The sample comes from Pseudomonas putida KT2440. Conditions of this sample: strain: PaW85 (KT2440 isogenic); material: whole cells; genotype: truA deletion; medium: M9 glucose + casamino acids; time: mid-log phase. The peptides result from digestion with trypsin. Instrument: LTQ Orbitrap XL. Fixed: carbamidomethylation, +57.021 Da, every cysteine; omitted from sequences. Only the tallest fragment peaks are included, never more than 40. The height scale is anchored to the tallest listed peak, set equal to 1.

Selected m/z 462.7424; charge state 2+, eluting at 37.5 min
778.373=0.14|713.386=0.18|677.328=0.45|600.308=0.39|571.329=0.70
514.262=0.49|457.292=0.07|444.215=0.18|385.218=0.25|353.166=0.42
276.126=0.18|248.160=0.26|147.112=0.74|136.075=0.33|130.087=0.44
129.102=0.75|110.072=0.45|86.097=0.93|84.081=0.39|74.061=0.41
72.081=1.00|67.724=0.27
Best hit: RLDEYTK
Posterior probability: 50%
Alternative assignments: RIDEYTK (50%)
Mass alone cannot separate the I and L versions.
Precursor neutral mass: 923.470 Da
Matched peaks (first sequence): 74.061 [imm T]; 84.081 [imm K-NH3]; 86.097 [imm L/I]; 129.102 [y1-H2O]; 130.087 [y1-NH3]; 136.075 [imm Y]; 147.112 [y1]; 248.160 [y2]; 385.218 [b3]; 514.262 [b4]; 677.328 [b5]; 778.373 [b6]